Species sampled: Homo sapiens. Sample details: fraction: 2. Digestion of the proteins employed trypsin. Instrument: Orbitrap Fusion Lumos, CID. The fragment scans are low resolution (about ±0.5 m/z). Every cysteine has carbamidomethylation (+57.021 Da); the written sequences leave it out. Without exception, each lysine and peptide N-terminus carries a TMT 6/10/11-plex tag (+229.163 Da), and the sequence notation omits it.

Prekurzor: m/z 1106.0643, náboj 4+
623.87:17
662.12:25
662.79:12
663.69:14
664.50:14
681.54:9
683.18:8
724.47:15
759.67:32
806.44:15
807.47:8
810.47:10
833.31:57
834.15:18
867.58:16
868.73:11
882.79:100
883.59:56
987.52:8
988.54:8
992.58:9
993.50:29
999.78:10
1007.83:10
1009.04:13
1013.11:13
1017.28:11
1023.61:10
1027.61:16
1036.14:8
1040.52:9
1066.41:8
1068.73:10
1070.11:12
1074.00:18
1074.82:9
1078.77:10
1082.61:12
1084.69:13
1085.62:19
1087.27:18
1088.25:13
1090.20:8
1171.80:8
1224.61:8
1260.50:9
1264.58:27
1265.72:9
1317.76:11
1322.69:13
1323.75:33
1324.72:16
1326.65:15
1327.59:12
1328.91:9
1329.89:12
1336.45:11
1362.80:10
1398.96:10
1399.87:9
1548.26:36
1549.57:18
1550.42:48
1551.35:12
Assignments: b12²⁺ at 882.79, b11²⁺ at 833.31, b24²⁺ at 1550.42, b10²⁺ at 759.67, b7²⁺ at 623.87, y4 at 806.44, y9 at 1322.69, y21²⁺ or b8-H2O at 1329.89, y19²⁺ at 1224.61, y4 iso1 at 807.47
Potential peptides: {"KIGYNPDTVAFVPISGWNGDNMLEPSANM[+15.9949]PWFK, carrying a sodium ion in place of a proton (+21.982 Da) at an undetermined site": 0.40}